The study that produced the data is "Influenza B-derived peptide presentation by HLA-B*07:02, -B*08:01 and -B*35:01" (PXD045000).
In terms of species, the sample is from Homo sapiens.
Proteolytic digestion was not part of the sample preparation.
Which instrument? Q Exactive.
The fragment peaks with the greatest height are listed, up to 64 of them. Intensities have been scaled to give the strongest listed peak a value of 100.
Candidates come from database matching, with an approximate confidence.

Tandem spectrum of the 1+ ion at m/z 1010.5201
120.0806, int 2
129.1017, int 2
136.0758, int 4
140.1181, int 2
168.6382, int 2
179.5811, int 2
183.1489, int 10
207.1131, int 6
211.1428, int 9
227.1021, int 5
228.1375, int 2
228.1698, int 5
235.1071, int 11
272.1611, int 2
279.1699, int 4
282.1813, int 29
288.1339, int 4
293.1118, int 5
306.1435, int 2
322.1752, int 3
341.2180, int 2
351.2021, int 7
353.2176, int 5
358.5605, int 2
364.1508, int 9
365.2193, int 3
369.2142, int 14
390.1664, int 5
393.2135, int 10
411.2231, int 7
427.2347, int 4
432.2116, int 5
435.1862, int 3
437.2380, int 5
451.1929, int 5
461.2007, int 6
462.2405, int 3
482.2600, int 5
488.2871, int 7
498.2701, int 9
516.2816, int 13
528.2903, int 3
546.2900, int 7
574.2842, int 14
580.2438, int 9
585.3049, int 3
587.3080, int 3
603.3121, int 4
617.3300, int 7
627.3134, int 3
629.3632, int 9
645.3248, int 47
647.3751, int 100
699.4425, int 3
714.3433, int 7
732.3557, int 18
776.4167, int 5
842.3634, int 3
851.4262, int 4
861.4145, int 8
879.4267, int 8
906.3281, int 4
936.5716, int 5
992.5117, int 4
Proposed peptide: AYEPLASFL
Chance of being right: 99%
Mods: none | Mass error: +0.8 ppm | Share of listed intensity explained: 76% | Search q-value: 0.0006 | Source protein: V-type proton ATPase subunit d 1 (ATP6V0D1, P61421) | Protein's organism: Homo sapiens | Residues the ladder does not order: A1-Y2
Fragment ions: 279.1699 y2 +FL; 437.2380 y4 +AS; 647.3751 y6 +PL; 776.4167 y7 +E; 235.1071 b2 +AY; 364.1508 b3 +E; 461.2007 b4 +P; 574.2842 b5 +L; 645.3248 b6 +A; 732.3557 b7 +S; 879.4267 b8 +F; 629.3632 y6-18; 627.3134 b6-18; 714.3433 b7-18; 861.4145 b8-18; 207.1131 a2; 546.2900 a5; 617.3300 a6; 851.4262 a8; 992.5117 precursor-18; 183.1489 internal PL-28; 211.1428 internal PL; 227.1021 internal EP; 272.1611 internal LAS; 282.1813 internal PLA; 288.1339 internal ASF-18; 293.1118 internal YE; 306.1435 internal ASF; 369.2142 internal PLAS; 390.1664 internal YEP; 411.2231 internal EPLA; 516.2816 internal PLASF; 120.0806 imm(F); 136.0758 imm(Y)